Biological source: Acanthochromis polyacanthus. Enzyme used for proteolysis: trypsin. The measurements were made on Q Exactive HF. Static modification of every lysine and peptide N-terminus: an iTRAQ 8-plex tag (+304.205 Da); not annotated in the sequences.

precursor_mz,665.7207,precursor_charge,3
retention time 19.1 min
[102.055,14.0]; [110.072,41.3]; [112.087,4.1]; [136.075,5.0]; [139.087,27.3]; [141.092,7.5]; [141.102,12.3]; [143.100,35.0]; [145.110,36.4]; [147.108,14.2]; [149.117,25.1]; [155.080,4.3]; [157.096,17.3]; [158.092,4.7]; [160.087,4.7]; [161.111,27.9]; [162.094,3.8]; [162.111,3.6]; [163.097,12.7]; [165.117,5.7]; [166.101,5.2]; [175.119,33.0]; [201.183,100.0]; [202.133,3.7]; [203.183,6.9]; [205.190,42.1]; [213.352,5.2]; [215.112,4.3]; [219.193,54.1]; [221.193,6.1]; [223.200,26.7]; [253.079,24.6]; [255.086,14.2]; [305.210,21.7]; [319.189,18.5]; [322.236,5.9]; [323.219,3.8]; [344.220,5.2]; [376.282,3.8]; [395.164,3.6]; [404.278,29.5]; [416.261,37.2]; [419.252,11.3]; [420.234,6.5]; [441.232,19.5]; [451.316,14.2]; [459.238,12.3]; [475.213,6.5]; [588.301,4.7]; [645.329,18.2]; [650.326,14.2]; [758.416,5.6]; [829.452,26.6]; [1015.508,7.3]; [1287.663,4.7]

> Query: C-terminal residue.
R, arginine.

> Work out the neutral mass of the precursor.
Take the m/z, subtract 1.00728, multiply what remains by 3, and you get 1994.140 Da.

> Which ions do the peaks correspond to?
175.119 → y1
416.261 → y4
588.301 → y6
645.329 → y7
758.416 → y8
829.452 → y9
1015.508 → y11
404.278 → b1
158.092 → y1-NH3
215.112 → y2-NH3
376.282 → a1
112.087 → immonium R-NH3
305.210 → whole tag

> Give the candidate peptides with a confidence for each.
{"VSGKADAIGGDALGR": "firm"}

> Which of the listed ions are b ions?
b1.